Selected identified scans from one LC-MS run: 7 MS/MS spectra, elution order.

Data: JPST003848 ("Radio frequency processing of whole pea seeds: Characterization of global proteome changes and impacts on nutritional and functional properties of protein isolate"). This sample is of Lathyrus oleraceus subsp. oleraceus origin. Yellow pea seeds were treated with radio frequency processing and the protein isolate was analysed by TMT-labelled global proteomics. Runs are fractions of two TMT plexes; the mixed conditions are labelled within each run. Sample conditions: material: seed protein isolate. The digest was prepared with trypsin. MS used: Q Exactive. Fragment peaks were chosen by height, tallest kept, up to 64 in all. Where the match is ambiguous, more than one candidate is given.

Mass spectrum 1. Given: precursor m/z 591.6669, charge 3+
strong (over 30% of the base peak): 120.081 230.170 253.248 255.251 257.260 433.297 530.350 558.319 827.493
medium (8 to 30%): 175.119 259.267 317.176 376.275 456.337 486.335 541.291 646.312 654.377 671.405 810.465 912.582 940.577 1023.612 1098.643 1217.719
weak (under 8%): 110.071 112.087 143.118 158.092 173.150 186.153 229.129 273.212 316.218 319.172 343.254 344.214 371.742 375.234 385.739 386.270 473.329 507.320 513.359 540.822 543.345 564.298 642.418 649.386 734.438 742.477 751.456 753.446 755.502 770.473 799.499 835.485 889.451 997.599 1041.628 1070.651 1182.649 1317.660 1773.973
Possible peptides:
* (+229.16)-LIWLESRPTESGR - highly likely, 90%
Fragment ions:
112.087	imm. R-NH3
158.092	y(1)-NH3
175.119	y(1)
230.170	cleaved tag
319.172	y(3)
343.254	b(1)
456.337	b(2)
642.418	b(3)
646.312	y(6)
755.502	b(4)
889.451	y(8)
1317.660	y(11)
Probable second peptide in the scan: (+229.16)-RGDIVGITGFPGK(+229.16), charge 3, m/z 592.36; its peaks: y(1) 376.275, y(2) 433.297, y(3) 530.350, b(3) 558.319, b(4) 671.405, y(5) 734.438, b(5) 770.473, b(6) 827.493, y(6) 835.485, b(7) 940.577, b(8) 1041.628, b(9) 1098.643

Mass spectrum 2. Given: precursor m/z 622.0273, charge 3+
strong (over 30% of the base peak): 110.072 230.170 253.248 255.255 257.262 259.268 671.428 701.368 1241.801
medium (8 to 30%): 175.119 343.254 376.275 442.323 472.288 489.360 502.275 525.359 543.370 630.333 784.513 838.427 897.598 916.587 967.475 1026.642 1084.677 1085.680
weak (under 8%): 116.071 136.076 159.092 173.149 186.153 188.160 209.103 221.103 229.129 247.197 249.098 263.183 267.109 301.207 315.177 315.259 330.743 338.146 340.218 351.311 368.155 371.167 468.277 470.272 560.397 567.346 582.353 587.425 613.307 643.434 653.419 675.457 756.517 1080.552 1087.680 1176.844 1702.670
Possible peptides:
* (+229.16)-LVTQLLEHAQGQAAR - almost certain, 99%
Fragment ions:
110.072	imm. H
175.119	y(1)
229.129	y(2)-NH3
230.170	cleaved tag
315.259	a(1)
338.146	int EHA
343.254	b(1)
442.323	b(2)
502.275	y(5)
525.359	b(3)-H2O
543.370	b(3)
582.353	b(8)²⁺
613.307	y(6)-NH3
630.333	y(6)
643.434	a(4)
653.419	b(4)-H2O
671.428	b(4)
701.368	y(7)
756.517	a(5)
784.513	b(5)
838.427	y(8)
897.598	b(6)
967.475	y(9)
1026.642	b(7)
1080.552	y(10)

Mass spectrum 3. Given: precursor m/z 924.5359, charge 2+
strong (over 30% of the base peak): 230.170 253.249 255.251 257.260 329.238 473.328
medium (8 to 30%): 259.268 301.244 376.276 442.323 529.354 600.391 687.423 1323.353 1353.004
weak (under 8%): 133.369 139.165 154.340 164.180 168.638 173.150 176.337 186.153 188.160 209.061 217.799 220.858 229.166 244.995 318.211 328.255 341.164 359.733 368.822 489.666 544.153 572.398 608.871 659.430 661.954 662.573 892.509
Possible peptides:
* (+229.16)-VLSASPTAFSANPK(+229.16) - almost certain, 99%
Fragment ions:
230.170	cleaved tag
301.244	a(1)
329.238	b(1)
376.276	y(1)
442.323	b(2)
473.328	y(2)
529.354	b(3)
572.398	a(4)
600.391	b(4)
659.430	a(5)
687.423	b(5)
892.509	y(6)

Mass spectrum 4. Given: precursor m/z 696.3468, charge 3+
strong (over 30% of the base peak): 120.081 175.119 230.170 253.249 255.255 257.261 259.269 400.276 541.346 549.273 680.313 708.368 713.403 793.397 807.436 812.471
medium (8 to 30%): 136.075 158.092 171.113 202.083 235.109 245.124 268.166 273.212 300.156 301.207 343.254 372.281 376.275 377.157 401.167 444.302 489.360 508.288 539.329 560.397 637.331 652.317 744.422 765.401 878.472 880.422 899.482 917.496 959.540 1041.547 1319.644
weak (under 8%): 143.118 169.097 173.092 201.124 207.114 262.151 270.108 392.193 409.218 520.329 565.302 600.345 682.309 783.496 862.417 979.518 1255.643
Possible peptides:
* [+229.1629]-AVC[+45.9877]MISNNTAVAEVFSR - highly likely, 90%
Fragment ions:
120.081	imm. F
143.118	int AV-CO
158.092	y(1)-NH3
171.113	int AV
173.092	int TA
175.119	y(1)
201.124	int IS
202.083	int SN
207.114	int FS-CO
230.170	cleaved tag
235.109	int FS
245.124	y(2)-NH3
262.151	y(2)
273.212	a(1)
300.156	int VAE
301.207	b(1)
372.281	a(2)
392.193	y(3)-NH3
400.276	b(2)
409.218	y(3)
508.288	y(4)
549.273	b(3)
637.331	y(5)
652.317	a(4)
680.313	b(4)
708.368	y(6)
765.401	a(5)
793.397	b(5)
807.436	y(7)
862.417	b(6)-H2O
878.472	y(8)
880.422	b(6)
979.518	y(9)

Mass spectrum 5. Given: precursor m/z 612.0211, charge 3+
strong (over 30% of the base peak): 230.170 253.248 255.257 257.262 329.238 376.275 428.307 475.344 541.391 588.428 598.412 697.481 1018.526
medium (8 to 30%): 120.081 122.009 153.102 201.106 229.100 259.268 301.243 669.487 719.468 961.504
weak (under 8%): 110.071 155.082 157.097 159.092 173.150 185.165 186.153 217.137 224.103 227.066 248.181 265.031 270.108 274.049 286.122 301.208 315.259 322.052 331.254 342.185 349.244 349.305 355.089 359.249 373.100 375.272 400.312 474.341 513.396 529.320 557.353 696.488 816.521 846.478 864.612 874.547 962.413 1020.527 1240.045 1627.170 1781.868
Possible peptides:
* [+229.1629]-VVIGVC[+45.9877]DGPMLVK[+229.1629] - highly likely, 90%
Fragment ions:
155.082	int GP
157.097	int GV
201.106	int PM-CO
229.100	int PM
230.170	cleaved tag
265.031	int C[+45.9877]D
270.108	int DGP
286.122	int GPM
301.243	a(1)
322.052	int C[+45.9877]DG
329.238	b(1)
342.185	int PML
359.249	y(1)-NH3
376.275	y(1)
400.312	a(2)
428.307	b(2)
475.344	y(2)
513.396	a(3)
541.391	b(3)
588.428	y(3)
598.412	b(4)
669.487	a(5)
697.481	b(5)
719.468	y(4)
816.521	y(5)
846.478	b(6)
961.504	b(7)
1018.526	b(8)

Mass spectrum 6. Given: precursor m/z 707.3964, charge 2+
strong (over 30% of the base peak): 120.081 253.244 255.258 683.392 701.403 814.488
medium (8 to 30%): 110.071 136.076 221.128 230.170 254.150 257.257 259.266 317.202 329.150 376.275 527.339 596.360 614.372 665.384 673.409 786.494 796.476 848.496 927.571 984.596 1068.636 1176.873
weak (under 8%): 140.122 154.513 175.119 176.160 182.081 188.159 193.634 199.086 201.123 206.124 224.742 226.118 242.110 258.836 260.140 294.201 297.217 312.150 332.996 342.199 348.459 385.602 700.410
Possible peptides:
* (+229.16)-SPLSSILGTFY - almost certain, 99%
Fragment ions:
120.081	imm. F
136.076	imm. Y
182.081	y(1)
201.123	int LS
230.170	cleaved tag
317.202	b(1)
329.150	y(2)
527.339	b(3)
596.360	b(4)-H2O
614.372	b(4)
673.409	a(5)
683.392	b(5)-H2O
701.403	b(5)
786.494	a(6)
796.476	b(6)-H2O
814.488	b(6)
927.571	b(7)
984.596	b(8)

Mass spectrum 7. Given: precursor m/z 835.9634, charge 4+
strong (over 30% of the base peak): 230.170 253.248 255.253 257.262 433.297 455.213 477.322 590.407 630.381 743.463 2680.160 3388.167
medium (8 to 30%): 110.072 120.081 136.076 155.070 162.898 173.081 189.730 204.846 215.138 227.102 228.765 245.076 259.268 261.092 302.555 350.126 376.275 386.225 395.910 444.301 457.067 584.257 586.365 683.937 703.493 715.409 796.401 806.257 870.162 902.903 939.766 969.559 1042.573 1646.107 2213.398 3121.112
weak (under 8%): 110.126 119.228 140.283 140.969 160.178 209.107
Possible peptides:
* (+229.16)-LTWLPELDELVSLTLMEFDYLITK(+229.16) - highly likely, 90%
Fragment ions:
120.081	imm. F
136.076	imm. Y
230.170	cleaved tag
376.275	y(1)
444.301	b(2)
455.213	int PELD
477.322	y(2)
584.257	int PELDE
590.407	y(3)
630.381	b(3)
703.493	y(4)
743.463	b(4)
969.559	b(6)